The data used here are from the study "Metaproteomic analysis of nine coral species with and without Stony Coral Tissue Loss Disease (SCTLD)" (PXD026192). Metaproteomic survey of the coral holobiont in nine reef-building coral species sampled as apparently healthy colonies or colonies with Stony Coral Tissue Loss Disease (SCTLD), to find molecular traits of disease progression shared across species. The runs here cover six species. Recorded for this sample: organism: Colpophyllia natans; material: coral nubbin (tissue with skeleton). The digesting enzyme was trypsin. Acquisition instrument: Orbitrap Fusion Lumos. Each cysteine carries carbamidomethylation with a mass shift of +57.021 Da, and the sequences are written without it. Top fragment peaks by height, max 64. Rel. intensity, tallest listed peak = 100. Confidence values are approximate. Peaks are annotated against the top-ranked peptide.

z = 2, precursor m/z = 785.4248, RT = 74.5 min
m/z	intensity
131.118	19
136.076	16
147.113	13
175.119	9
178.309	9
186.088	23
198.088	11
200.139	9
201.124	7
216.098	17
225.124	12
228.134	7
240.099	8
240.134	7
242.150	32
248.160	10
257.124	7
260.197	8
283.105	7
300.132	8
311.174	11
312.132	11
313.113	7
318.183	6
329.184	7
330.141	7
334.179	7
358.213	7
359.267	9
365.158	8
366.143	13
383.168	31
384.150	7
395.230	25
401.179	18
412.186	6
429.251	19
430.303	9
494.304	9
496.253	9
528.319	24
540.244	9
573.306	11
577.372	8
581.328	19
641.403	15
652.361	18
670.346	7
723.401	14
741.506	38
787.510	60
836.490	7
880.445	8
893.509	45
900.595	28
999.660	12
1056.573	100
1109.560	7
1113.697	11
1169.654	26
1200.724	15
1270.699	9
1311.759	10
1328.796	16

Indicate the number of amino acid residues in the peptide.
Residue count: 15.

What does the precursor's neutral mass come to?
Applying (m/z − 1.00728) × 2 yields 1568.835 Da.

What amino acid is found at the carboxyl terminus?
The residue is lysine (K).

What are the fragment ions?
136.076: imm(Y) | 147.113: y1 | 186.088: b2 | 198.088: internal NT-18 | 216.098: internal NT | 242.150: internal GLA | 248.160: y2 | 283.105: b3-17 | 300.132: b3 | 311.174: internal NTI-18 | 312.132: internal NNT-18 | 329.184: internal NTI | 330.141: internal NNT | 334.179: internal IYG | 383.168: b4-18 | 384.150: b4-17 | 395.230: y3 | 401.179: b4 | 494.304: y4 | 496.253: b5-18 | 581.328: y5 | 652.361: y6 | 723.401: y7 | 836.490: y8 | 893.509: y9 | 1056.573: y10 | 1169.654: y11 | 1270.699: y12

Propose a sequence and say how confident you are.
ANNTIYGLAASVFTK (confidence 0.90)